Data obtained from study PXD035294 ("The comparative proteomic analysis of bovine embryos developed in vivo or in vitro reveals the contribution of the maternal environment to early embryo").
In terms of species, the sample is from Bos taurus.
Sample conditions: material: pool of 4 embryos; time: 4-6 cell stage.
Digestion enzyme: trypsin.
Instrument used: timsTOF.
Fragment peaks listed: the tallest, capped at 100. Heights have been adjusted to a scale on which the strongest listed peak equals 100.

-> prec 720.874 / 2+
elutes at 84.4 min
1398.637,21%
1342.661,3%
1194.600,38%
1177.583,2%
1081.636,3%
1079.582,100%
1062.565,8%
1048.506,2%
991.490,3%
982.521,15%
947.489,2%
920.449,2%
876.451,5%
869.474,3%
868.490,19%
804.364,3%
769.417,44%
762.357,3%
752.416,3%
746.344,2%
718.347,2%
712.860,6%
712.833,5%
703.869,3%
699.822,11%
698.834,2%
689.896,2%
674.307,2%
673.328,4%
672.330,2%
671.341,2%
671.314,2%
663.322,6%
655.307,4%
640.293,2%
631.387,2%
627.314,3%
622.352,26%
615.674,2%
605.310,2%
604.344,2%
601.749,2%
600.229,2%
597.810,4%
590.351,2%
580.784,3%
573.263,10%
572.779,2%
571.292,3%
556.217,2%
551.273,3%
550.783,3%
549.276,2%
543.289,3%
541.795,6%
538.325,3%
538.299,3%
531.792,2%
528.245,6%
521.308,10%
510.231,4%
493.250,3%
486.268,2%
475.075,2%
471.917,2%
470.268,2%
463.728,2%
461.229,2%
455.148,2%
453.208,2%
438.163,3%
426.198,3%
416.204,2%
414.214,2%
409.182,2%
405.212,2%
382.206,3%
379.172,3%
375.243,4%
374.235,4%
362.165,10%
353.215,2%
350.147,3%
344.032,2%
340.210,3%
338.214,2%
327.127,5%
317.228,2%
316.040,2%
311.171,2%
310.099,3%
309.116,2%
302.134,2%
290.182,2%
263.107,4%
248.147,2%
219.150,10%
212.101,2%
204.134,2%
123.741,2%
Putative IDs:
  VFDPNVFTFGLGK [0.99]
Mods: none | Chemical formula: C70H101N15O18 | Bonds covered: 10 of 12 | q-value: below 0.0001 | Protein: Crystallin beta-gamma domain containing 1 (CRYBG1, A0A3Q1MCW7) | Location: 1141-1153 | Order not fixed by the main ion series: G10-L11, G12-K13
Peaks accounted for:
204.13,y2+
374.24,y4+
521.31,y5+
622.35,y6+
769.42,y7+
868.49,y8+
982.52,y9+
1079.58,y10+
1194.60,y11+
597.81,y11++
671.34,y12++
362.17,b3+
573.26,b5+
672.33,b6+
920.45,b8+
604.34,y6-H2O+
1062.57,y10-NH3+
531.79,y10-NH3++
1177.58,y11-NH3+
655.31,b6-NH3+
219.15,a2+
212.10,internal PN
311.17,internal PNV
327.13,internal DPN
426.20,internal DPNV
453.21,internal FTFG